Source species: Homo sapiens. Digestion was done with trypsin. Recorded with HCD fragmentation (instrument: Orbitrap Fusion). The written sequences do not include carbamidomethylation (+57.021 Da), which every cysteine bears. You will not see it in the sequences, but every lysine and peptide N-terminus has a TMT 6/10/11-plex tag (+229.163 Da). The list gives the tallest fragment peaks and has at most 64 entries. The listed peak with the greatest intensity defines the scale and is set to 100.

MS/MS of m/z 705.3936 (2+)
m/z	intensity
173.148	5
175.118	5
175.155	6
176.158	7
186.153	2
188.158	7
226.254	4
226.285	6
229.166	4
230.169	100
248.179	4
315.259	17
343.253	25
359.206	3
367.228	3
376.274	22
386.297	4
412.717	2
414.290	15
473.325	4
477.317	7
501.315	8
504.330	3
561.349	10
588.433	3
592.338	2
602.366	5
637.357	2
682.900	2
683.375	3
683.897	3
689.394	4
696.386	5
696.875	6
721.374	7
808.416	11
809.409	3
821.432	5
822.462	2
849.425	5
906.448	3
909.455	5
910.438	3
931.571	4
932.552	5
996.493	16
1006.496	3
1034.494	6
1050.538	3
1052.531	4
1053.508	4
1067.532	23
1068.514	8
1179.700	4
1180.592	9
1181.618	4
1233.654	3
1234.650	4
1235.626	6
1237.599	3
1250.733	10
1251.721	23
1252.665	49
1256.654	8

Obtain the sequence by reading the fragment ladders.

The 2+ precursor ion, m/z 705.3936, has neutral mass 1408.773 Da.

y series read C-terminus first; origin at water plus a proton (19.018):
y1 376.274: +357.256 = K(+229.16)
y2 504.330: +128.056 = Q
y3 561.349: +57.019 = G
y4 721.374: +160.025 = C(+57.02)
y5 808.416: +87.042 = S
y6 909.455: +101.039 = T
y7 996.493: +87.038 = S
y8 1067.532: +71.039 = A
Taking the last y ion from MH+ leaves 342.25 = L/I with the terminal +229.16

Stepping through the b ions from the N-terminus, beginning from a proton (1.007):
b1 343.253: +342.246 = L/I with the terminal +229.16
b2 414.290: +71.037 = A
b3 501.315: +87.025 = S
b4 602.366: +101.051 = T
b5 689.394: +87.028 = S
b6 849.425: +160.031 = C(+57.02)
b7 906.448: +57.023 = G
b8 1034.494: +128.046 = Q
Final b -> MH+ less water: 357.28 = K(+229.16)

The matched peptide reads LASTSCGQK and has a calculated mass of 1408.775 Da. The masses do not tell L from I, so that choice is not read from the ladders.

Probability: 99%
Fragment annotation: tag ion 230.169 | a1 315.259 | b1 343.253 | y1 376.274 | a2 386.297 | b2 414.290 | a3 473.325 | b3 501.315 | y2 504.330 | y3 561.349 | b4 602.366 | b5 689.394 | precursor-H2O++ 696.386 | precursor-NH3++ 696.875 | y4 721.374 | y5 808.416 | a6 821.432 | b6 849.425 | b7 906.448 | y6 909.455 | y7 996.493 | b8 1034.494 | y8 1067.532